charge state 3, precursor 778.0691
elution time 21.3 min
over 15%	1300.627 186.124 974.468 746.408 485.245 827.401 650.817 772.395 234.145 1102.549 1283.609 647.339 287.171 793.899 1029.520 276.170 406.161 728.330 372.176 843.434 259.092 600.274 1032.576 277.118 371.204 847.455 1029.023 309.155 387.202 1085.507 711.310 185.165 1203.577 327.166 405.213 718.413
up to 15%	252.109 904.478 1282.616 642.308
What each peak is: 1300.627 y11, 186.124 int(GK), 974.468 y8, 746.408 b6, 485.245 y4, 827.401 y7, 650.817 y11(2+), 772.395 parent-17(3+), 234.145 y2, 1283.609 y11-17, 647.339 b5, 287.171 int(TGK), 793.899 y14(2+), 1029.520 y18(2+) iso1, 276.170 b2, 406.161 int(FEE), 728.330 y6, 372.176 int(EEL), 843.434 y15(2+), 259.092 int(EE), 600.274 y5, 1032.576 b9, 277.118 int(FE), 371.204 y3, 847.455 b7, 1029.023 y18(2+), 309.155 int(PTQ-18), 387.202 b3-18, 1085.507 y9-17, 711.310 y6-17, 1203.577 y10, 327.166 int(PTQ), 405.213 b3, 718.413 a6, 252.109 int(NH), 904.478 b8, 1282.616 y11-18, 642.308 y11-17(2+)
Putative peptide: KFEELVTGKPTQFVQDNHSK
Conf.: almost certain
PTMs: none; Precursor error: -0.2 ppm; Explained intensity: 95%; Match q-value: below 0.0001; From protein: dTDP-4-dehydrorhamnose 3,5-epimerase (rmlC, B6EPD4); Taxon: Aliivibrio salmonicida; Measured neutral mass: 2331.185 Da; Residues the ladder does not order: K1-F2, E4-L5, T11-Q12, S19-K20

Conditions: organism=Aliivibrio salmonicida LFI1238. Sample conditions: strain: LFI1238; medium: minimal medium with 1% beta-chitin as sole carbon source; time: mid-exponential phase. Digest: trypsin. Fragmentation was carried out by HCD, with Q Exactive as the instrument.